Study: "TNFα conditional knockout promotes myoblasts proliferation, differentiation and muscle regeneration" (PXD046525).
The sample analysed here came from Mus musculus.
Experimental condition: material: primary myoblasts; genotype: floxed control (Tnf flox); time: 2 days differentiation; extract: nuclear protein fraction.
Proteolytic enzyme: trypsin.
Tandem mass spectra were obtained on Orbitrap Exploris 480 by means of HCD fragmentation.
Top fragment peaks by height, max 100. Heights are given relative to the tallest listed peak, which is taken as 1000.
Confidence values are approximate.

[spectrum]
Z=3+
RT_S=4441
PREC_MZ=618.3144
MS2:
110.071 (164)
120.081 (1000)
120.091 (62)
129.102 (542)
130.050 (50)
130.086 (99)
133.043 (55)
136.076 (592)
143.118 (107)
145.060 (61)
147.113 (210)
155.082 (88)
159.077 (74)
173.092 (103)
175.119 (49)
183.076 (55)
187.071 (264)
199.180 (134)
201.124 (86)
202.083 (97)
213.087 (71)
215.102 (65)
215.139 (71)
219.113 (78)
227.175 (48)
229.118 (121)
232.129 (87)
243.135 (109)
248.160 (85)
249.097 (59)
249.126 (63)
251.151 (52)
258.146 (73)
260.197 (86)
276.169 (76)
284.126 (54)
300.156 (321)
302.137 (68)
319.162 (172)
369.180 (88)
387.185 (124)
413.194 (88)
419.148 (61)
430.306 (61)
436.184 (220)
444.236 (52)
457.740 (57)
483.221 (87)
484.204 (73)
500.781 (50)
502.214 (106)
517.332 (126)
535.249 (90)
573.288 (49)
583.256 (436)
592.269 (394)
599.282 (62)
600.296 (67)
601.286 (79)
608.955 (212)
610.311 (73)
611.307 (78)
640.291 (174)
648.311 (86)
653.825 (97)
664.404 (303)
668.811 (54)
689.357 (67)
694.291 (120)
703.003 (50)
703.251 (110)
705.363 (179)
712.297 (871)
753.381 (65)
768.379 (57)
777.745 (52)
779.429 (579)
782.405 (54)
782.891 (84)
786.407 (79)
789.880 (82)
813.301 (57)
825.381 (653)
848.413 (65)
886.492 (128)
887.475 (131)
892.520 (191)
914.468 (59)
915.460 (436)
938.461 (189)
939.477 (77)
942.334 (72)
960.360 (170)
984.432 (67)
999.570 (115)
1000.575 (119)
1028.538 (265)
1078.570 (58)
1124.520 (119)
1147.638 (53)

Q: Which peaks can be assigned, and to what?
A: 147.113 = y1, 436.184 = y3, 583.256 = y4, 712.297 = y5, 825.381 = y6, 413.194 = y6^2, 938.461 = y7, 1124.520 = y9, 276.169 = b2, 786.407 = b8, 915.460 = b9, 1028.538 = b10, 129.102 = y1-H2O, 130.086 = y1-NH3, 258.146 = y2-H2O, 694.291 = y5-H2O, 610.311 = y10-H2O^2, 599.282 = b6-NH3, 284.126 = int. PDA, 300.156 = int. LGE, 120.081 = F immonium, 133.043 = C(cam) immonium

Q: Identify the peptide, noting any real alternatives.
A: FKPDAGLGELIEFC(+57.02)EK 0.90